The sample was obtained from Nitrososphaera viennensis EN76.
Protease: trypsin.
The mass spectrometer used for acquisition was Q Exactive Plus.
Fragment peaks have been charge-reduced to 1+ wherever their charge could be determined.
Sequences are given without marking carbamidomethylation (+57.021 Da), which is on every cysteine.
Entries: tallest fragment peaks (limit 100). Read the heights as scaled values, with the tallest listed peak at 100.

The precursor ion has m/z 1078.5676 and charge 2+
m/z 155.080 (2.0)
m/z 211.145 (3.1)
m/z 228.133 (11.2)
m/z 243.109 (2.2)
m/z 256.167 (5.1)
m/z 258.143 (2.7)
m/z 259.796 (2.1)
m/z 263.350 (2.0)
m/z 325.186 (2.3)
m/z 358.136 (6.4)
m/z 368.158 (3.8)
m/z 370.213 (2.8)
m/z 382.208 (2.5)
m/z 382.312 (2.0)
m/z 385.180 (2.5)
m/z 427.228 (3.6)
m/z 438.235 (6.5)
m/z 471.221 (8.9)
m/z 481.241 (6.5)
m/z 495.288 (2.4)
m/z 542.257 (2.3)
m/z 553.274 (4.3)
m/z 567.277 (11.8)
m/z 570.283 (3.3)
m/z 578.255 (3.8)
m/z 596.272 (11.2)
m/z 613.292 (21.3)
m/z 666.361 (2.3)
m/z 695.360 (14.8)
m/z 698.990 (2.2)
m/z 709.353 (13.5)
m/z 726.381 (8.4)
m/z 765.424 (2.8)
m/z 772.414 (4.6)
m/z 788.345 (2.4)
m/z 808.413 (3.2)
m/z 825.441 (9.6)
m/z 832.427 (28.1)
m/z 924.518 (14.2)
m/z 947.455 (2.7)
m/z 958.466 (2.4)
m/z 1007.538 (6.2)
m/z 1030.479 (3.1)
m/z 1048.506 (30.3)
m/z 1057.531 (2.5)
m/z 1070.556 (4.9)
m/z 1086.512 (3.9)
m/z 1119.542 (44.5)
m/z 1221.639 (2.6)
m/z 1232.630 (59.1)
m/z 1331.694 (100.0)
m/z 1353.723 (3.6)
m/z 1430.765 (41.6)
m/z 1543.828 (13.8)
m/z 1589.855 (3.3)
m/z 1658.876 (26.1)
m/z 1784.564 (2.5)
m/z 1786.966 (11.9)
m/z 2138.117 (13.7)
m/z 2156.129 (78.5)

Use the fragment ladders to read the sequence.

The precursor, m/z 1078.5676 with charge state 2+, has neutral mass 2155.121 Da.

Take water plus a proton (19.018) as the start and read the y series from the C-terminus:
y(n) 438.235: +419.217 = a gap (residues unknown)
y(n) 567.277: +129.042 = E
y(n) 695.360: +128.083 = K
y(n) 832.427: +137.067 = H
y(n) 947.455: +115.028 = D
y(n) 1048.506: +101.051 = T
y(n) 1119.542: +71.036 = A
y(n) 1232.630: +113.088 = L/I
y(n) 1331.694: +99.064 = V
y(n) 1430.765: +99.071 = V
y(n) 1658.876: +228.111 = a gap that fits D + L/I, or E + V, or M + P (order open)
Interval from the last y ion to the full peptide (MH+): 497.25 = a gap (residues unknown)

We read the b series from the N-terminus, starting from a proton (1.007):
b(n) 256.167: +255.160 = a gap that fits R + V (order open)
b(n) 370.213: +114.046 = N
b(n) 427.228: +57.015 = G
b(n) 613.292: +186.064 = a gap that fits W, or A + D, or E + G (order open)
b(n) 726.381: +113.089 = L/I
b(n) 825.441: +99.060 = V
b(n) 924.518: +99.077 = V
b(n) 1589.855: +665.337 = a gap (residues unknown)

Across the two ladders, b 427.228 to the complement of y 1658.876: 71.03 = A
Across the two ladders, b 613.292 to the complement of y 1658.876: 115.03 = D

So far the sequence reads {255.160}NGADLVVLATDHKE{419.217}, with masses in place of the unread parts. L stands for leucine or isoleucine, which have the same mass.

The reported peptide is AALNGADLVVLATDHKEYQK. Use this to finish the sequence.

- AAL: calculated 255.158, observed 255.160
- YQK: calculated 419.217, observed 419.217
The whole peptide comes to 2155.127 Da, against 2155.121 measured.

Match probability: 99%
Interpreted peaks: y3 438.235 | y4 567.277 | y5 695.360 | y6 832.427 | y7 947.455 | y8 1048.506 | y9 1119.542 | y10 1232.630 | y11 1331.694 | y11++ 666.361 | y12 1430.765 | y13 1543.828 | y13++ 772.414 | y14 1658.876 | y16 1786.966 | y18++ 1007.538 | b3 256.167 | b4 370.213 | b5 427.228 | b7 613.292 | b8 726.381 | b9 825.441 | b10 924.518 | b16 1589.855 | y2-NH3 258.143 | y8-H2O 1030.479 | b6-NH3 481.241 | b7-NH3 596.272 | b8-NH3 709.353 | b9-NH3 808.413 | p 2156.129 | int LN 228.133 | int NGA 243.109 | int NGAD 358.136